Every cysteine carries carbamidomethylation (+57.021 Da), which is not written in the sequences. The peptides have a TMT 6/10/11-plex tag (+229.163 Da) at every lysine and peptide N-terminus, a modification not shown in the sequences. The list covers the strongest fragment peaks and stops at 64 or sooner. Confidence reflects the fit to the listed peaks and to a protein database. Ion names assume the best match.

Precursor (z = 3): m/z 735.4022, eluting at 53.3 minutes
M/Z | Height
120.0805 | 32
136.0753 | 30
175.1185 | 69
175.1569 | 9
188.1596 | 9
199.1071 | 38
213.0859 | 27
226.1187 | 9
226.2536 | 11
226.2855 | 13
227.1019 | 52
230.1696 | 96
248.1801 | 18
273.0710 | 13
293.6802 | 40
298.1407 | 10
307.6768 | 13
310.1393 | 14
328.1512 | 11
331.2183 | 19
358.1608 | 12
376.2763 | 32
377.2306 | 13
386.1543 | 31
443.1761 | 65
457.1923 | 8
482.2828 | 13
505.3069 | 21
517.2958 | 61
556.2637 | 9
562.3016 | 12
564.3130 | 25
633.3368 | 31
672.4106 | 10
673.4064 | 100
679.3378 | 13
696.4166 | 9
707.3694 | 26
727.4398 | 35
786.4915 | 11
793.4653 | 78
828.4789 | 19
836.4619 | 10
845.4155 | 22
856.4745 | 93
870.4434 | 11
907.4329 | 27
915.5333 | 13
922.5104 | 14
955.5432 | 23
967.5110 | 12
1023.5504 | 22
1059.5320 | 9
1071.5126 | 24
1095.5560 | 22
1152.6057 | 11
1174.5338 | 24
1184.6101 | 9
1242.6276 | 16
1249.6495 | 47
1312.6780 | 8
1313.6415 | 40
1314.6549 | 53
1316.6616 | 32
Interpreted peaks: y1 (175.1185), whole tag (230.1696), internal PET-18 (310.1393), internal PET (328.1512), b1 (331.2183), internal PETE (457.1923), y4 (482.2828), b2 (517.2958), y6 (696.4166), b4 (727.4398), y7 (793.4653), a5 (828.4789), b5 (856.4745), y8 (922.5104), b6 (955.5432), y9 (1023.5504), y10 (1152.6057), y11 (1249.6495)
Suggested sequence: TWPLEVPETEPTLGHLR
Assignment confidence: near certain, 99%
Modifications: only the fixed ones | Protein: F-box only protein 7 (FBXO7, Q9Y3I1) | Location: 11-27 | Taxon: Homo sapiens | Order not fixed by the main ion series: P3-L4, T12-L13, G14-L16

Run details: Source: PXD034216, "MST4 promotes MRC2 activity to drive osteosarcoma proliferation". This sample is of Homo sapiens origin. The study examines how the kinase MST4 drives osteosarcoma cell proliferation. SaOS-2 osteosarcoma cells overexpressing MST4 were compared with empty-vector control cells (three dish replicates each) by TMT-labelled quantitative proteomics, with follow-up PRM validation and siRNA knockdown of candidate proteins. The sample: strain: SaOS-2; material: osteosarcoma cells; tmt mix: MST4 overexpression and empty vector control, three replicates each. Proteins were cut into peptides with trypsin. Which instrument and fragmentation? Orbitrap Fusion and HCD.